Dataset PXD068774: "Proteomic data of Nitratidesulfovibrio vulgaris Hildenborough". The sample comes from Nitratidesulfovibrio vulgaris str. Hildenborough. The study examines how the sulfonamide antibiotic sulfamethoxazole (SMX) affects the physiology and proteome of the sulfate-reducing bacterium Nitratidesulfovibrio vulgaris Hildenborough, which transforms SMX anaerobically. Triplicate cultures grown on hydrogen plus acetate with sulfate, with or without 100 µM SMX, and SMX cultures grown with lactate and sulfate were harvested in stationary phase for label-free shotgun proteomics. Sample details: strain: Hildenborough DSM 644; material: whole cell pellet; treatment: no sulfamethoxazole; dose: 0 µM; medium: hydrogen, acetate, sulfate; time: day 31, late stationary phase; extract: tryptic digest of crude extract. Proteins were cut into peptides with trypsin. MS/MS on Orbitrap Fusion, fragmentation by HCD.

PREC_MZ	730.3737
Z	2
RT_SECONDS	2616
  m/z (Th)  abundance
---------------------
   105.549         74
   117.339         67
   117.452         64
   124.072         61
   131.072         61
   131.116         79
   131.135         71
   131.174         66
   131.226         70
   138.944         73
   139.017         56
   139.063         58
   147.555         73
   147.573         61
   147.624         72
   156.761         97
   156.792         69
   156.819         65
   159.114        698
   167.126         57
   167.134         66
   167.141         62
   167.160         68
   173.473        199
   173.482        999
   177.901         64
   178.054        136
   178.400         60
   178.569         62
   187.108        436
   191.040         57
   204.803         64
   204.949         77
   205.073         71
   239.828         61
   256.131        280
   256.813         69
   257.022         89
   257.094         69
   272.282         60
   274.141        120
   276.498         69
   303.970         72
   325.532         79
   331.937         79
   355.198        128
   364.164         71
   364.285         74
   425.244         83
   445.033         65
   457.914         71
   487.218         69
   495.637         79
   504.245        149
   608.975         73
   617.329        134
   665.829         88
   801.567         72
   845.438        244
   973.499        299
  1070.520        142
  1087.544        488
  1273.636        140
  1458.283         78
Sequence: SVSVNGADLLNNEK
ID confidence: high, 99%
PTMs: none | Calculated mass: 1458.7314 Da | Mass error: +1.0 ppm | Bonds covered: 7 of 13 | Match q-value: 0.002 | From protein: OmpA family protein (DVU_1422, Q72C62) | Neutral mass: 1458.733 Da | Order not shown by the fragments: S1-V2, G6-A7, D8-L9, N11-K14
Assignments: 504.245: y4 | 617.329: y5 | 845.438: y7 | 973.499: y9 | 1087.544: y10 | 1273.636: y12 | 187.108: b2 | 274.141: b3 | 487.218: y4-NH3 | 1070.520: y10-NH3 | 256.131: b3-H2O | 355.198: b4-H2O | 159.114: a2